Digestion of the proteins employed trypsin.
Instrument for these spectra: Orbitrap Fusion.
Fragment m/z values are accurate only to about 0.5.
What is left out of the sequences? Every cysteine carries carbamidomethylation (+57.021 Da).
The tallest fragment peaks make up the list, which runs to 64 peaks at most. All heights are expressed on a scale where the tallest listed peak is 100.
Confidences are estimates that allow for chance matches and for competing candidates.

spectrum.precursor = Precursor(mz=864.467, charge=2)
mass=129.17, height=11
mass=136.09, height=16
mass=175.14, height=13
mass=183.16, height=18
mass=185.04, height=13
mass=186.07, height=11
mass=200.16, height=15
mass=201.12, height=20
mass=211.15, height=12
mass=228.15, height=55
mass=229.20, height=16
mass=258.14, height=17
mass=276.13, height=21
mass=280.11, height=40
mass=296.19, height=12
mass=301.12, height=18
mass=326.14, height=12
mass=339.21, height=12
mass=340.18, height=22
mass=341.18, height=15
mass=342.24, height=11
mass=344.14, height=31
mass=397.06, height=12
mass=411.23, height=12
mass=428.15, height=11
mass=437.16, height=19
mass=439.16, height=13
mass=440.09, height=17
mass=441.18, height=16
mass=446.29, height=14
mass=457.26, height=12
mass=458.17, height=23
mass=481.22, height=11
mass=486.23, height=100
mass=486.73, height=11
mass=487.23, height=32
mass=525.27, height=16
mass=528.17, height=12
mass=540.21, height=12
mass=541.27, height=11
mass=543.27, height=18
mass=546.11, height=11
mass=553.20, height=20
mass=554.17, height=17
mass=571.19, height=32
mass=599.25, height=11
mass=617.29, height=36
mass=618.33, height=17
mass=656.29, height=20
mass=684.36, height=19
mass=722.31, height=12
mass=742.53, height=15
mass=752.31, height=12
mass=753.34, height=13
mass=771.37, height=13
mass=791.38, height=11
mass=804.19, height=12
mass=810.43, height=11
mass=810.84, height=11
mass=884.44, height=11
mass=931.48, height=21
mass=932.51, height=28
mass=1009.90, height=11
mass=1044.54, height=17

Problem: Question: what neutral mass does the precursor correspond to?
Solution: Evaluating 2 × (m/z − 1.00728) gives 1726.919 Da.

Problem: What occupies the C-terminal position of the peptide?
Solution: Lysine, i.e. K.

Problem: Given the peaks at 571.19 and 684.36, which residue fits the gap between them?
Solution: A difference of 113.17 is observed; it matches leucine or isoleucine (L/I), residue mass 113.08.

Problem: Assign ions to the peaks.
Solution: 276.13 y2, 486.23 y4, 617.29 y5, 931.48 y8, 1044.54 y9, 228.15 b2, 341.18 b3, 571.19 b5, 684.36 b6, 258.14 y2-H2O, 599.25 y5-H2O, 211.15 b2-NH3, 439.16 b4-NH3, 553.20 b5-H2O, 200.16 a2, 428.15 a4, 543.27 a5, 656.29 a6, 618.33 y5 iso1

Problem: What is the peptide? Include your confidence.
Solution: {"INIDDLITNVMPLEK": "very strong"}

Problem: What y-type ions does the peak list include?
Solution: y2, y4, y5, y8 and y9.

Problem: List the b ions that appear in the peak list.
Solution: b2, b3, b5 and b6.

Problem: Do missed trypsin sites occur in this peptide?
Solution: None.

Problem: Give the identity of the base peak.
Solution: m/z 486.23 is identified as y4, representing the last 4 residues (PLEK), charge 1+.